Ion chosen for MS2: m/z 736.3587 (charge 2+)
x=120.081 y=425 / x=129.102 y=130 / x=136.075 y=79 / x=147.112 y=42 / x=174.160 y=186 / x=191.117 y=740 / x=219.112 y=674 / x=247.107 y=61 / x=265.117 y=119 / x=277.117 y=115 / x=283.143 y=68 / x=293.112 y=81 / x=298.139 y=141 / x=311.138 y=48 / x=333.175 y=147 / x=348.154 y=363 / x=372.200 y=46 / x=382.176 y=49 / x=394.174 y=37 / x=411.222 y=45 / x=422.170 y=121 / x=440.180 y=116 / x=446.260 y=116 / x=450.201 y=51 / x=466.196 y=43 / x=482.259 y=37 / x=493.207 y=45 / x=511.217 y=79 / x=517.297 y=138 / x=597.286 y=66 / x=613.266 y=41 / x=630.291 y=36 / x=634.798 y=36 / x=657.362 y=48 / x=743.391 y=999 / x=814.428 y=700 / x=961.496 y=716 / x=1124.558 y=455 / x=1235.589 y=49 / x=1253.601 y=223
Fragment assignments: y1 +K (147.112); y3 +GE (333.175); y4 +L (446.260); y5 +A (517.297); y7 +PE (743.391); y7^2+ (372.200); y8 +A (814.428); y9 +F (961.496); y10 +Y (1124.558); y11 +E (1253.601); b2 +AF (219.112); b3 +E (348.154); b4 +Y (511.217); y1-H2O (129.102); y11-H2O (1235.589); b4-H2O (493.207); a2 (191.117); internal EY-CO (265.117); internal FE (277.117); internal YF-CO (283.143); internal EY (293.112); internal APE (298.139); internal YF (311.138); internal YFA (382.176); internal PEAL (411.222); internal FEY-H2O (422.170); internal FEY (440.180); internal PEALGE (597.286); imm(F) (120.081); imm(Y) (136.075)
Best hit: AFEYFAPEALGEK (very strong)
Molecular formula: C70H98N14O21
Theoretical neutral mass: 1470.7031 Da
Cleavages seen: 9 of 12
Taxon: Candida albicans
Neutral mass: 1470.703 Da
Order not shown by the fragments: A1-F2, P7-E8, G11-E12

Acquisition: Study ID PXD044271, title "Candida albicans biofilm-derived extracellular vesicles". Material from Candida albicans was analysed. Recorded for this sample: strain: SC5314; material: biofilm-derived extracellular vesicles; medium: RPMI 1640 with HEPES; time: 48 h biofilm growth. Protein cleavage by trypsin. Acquired on Q Exactive HF.